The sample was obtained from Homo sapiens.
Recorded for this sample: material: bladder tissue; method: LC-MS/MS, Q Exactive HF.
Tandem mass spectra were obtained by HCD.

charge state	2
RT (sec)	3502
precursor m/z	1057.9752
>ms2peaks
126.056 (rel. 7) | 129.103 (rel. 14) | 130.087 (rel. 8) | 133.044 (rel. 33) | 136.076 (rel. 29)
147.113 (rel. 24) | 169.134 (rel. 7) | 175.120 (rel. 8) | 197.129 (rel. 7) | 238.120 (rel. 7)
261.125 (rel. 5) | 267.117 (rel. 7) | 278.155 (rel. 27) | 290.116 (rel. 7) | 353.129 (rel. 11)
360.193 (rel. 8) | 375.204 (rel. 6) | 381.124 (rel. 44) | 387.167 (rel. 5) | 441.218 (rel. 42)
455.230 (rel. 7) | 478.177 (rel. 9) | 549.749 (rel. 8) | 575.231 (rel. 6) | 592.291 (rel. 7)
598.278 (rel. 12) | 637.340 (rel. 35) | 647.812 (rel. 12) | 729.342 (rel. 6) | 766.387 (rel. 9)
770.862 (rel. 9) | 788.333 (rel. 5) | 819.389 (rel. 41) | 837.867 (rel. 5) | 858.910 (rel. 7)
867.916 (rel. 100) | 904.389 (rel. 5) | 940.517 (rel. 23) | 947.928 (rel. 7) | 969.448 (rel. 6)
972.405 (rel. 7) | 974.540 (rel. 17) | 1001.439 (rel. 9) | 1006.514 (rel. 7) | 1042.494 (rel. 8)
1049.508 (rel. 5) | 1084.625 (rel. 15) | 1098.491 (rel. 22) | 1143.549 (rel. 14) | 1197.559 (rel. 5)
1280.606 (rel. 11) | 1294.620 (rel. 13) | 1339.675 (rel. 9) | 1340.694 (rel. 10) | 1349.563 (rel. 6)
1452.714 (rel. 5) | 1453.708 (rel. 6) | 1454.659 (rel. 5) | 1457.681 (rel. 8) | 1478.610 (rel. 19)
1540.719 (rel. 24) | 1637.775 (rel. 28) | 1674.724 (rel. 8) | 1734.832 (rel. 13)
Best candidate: YGC[+57.0215]PPPYHTFEEPVYMK, 0.99
Elemental formula: C99H135N21O27S2; Theoretical neutral mass: 2113.9278 Da; Mass error: +3.8 ppm; Share of listed intensity explained: 72%; Cleavages seen: 13 of 16; Species: Homo sapiens; Precursor neutral mass: 2113.936 Da; Order taken from the database: Y1-G2, P6-Y7, F10-E11
Identified fragments: 147.113 -> y1; 278.155 -> y2; 441.218 -> y3; 637.340 -> y5; 766.387 -> y6; 1042.494 -> y8; 1143.549 -> y9; 1280.606 -> y10; 1540.719 -> y12; 770.862 -> y12^2; 1637.775 -> y13; 819.389 -> y13^2; 1734.832 -> y14; 867.916 -> y14^2; 947.928 -> y15^2; 381.124 -> b3; 478.177 -> b4; 575.231 -> b5; 972.405 -> b8; 1349.563 -> b11; 1478.610 -> b12; 788.333 -> b13^2; 1674.724 -> b14; 837.867 -> b14^2; 129.103 -> y1-H2O; 130.087 -> y1-NH3; 261.125 -> y2-NH3; 858.910 -> y14-H2O^2; 353.129 -> a3; 169.134 -> internal PV-CO; 197.129 -> internal PV; 360.193 -> internal PVY; 455.230 -> internal PPPY; 592.291 -> internal PPPYH; 133.044 -> immonium C(cam); 136.076 -> immonium Y